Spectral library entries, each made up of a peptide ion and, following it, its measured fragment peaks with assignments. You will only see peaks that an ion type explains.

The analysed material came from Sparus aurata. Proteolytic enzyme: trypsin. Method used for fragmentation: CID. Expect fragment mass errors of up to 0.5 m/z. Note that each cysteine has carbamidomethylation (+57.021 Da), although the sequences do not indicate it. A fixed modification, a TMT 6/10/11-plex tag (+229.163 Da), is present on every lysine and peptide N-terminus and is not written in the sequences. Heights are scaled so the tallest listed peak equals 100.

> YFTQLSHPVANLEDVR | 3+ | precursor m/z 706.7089
274.1 33 (y2)
507.0 4 (y9^2)
544.8 13 (b7-18^2)
553.8 10 (b7^2)
575.5 3 (y10^2)
687.3 3 (b10^2)
739.4 5 (y13^2)
744.5 4 (b11^2)
769.5 4 (b4)
801.1 10 (b12^2)
816.4 6 (y7)
882.5 5 (b5)
923.0 100 (b14^2)
951.5 4 (b6-18)
969.5 10 (b6)
970.5 6 (b6 iso1)
1012.5 33 (y9)
1013.5 14 (y9 iso1)
1106.4 8 (b7)
1107.5 5 (b7 iso1)
Conf.: 99%